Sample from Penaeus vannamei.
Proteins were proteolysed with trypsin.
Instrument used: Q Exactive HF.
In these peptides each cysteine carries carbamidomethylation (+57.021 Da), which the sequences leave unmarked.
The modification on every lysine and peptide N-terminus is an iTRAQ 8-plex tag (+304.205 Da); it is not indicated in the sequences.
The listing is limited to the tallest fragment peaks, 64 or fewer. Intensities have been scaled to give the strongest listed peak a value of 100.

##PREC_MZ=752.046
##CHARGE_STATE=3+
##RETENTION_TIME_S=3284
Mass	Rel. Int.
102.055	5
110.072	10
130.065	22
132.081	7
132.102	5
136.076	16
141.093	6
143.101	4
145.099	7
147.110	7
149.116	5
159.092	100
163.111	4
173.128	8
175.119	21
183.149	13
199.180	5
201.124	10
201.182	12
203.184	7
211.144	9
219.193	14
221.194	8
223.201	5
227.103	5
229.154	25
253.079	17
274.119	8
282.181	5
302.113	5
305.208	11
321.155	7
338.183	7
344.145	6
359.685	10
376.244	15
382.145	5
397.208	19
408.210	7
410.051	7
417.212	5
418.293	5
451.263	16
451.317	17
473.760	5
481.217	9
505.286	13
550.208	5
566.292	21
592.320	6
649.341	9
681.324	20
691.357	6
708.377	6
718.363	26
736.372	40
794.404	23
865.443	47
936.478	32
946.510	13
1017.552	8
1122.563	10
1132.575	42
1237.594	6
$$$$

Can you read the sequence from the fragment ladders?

The precursor appears at m/z 752.046 with charge 3+; its neutral mass is 2253.116 Da.

With water plus a proton (19.018) as the starting point, the y ladder from the C-terminus reads:
y1 175.119: +156.101 = R
y2 338.183: +163.064 = Y
y3 451.263: +113.080 = L/I
y4 566.292: +115.029 = D
y5 681.324: +115.032 = D
y6 794.404: +113.080 = L/I
y7 865.443: +71.039 = A
y8 936.478: +71.035 = A
y9 1122.563: +186.085 = W
y10 1237.594: +115.031 = D
Delta (MH+ - last y): 1016.53 = a gap, not read here

b ladder, starting at 1.007 for a proton, read from the N-terminus:
b1 376.244: +375.237 = A with the terminal +304.21
b2 505.286: +129.042 = E
b3 592.320: +87.034 = S
b4 649.341: +57.021 = G
b5 736.372: +87.031 = S
b7 946.510: +210.138 = a mass that would fit L/I + P
b8 1017.552: +71.042 = A
b9 1132.575: +115.023 = D

What the steps support is AESGS[210.138 Da]ADWAALDDLYR; they leave the rest open. L stands for leucine or isoleucine, which have the same mass.

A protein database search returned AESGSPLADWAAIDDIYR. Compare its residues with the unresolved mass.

PL accounts for the 210.138 gap (calc. 210.137).
Calculated mass 2253.122 Da; observed 2253.116 Da.

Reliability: firm
Identified fragments: 102.06 -> immonium E, 136.08 -> immonium Y, 159.09 -> immonium W, 175.12 -> y1, 183.15 -> internal-PL-CO, 211.14 -> internal-PL, 274.12 -> internal-DW-CO, 282.18 -> internal-PLA, 302.11 -> internal-DW, 321.16 -> y2-NH3, 338.18 -> y2, 344.15 -> internal-IDD, 376.24 -> b1, 397.21 -> internal-PLAD, 451.26 -> y3, 505.29 -> b2, 566.29 -> y4, 592.32 -> b3, 649.34 -> b4, 681.32 -> y5, 708.38 -> a5, 718.36 -> b5-H2O, 736.37 -> b5, 794.40 -> y6, 865.44 -> y7, 936.48 -> y8, 946.51 -> b7, 1017.55 -> b8, 1122.56 -> y9, 1132.58 -> b9, 1237.59 -> y10